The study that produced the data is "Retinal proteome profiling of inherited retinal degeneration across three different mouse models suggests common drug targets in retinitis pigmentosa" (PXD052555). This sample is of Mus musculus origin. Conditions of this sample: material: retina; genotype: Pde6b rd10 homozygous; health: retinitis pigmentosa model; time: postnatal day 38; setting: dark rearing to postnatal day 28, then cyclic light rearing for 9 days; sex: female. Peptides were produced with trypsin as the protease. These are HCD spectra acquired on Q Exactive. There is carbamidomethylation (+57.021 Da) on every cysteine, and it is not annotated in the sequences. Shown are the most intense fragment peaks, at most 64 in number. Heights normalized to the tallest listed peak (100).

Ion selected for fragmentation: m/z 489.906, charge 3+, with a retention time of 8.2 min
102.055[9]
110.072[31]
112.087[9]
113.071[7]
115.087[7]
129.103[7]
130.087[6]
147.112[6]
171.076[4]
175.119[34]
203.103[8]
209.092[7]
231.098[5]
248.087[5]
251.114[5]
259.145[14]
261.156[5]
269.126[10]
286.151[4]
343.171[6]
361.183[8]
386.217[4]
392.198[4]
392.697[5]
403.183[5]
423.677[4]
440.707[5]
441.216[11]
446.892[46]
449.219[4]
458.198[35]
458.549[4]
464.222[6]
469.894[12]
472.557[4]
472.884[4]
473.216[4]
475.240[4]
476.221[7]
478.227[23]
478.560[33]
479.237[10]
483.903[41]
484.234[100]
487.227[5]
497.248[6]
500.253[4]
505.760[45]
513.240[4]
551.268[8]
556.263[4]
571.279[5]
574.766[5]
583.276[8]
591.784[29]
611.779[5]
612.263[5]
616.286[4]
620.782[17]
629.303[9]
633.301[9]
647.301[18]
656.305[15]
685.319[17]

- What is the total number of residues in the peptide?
  A total of 12 residues.

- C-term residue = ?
  Arginine [R].

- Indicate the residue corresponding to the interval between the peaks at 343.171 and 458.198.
  The gap comes to 115.027. The residue that fits is aspartate (D), residue mass 115.027.

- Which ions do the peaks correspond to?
  175.12 (y1) | 361.18 (y3) | 259.15 (y4++) | 392.20 (y6++) | 449.22 (y7++) | 505.76 (y8++) | 591.78 (y10++) | 446.89 (y11+++) | 286.15 (b2) | 343.17 (b3) | 458.20 (b4) | 571.28 (b5) | 685.32 (b6) | 476.22 (b8++) | 647.30 (b11++) | 500.25 (y4-NH3) | 629.30 (y5-NH3) | 440.71 (y7-NH3++) | 497.25 (y8-NH3++) | 583.28 (y10-NH3++) | 269.13 (b2-NH3) | 403.18 (b7-NH3++) | 102.06 (a1) | 483.90 (p-H2O+++) | 484.23 (p-NH3+++) | 110.07 (immonium H) | 112.09 (immonium R-NH3)

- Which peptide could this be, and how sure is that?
  * ERGDINHERGER 98%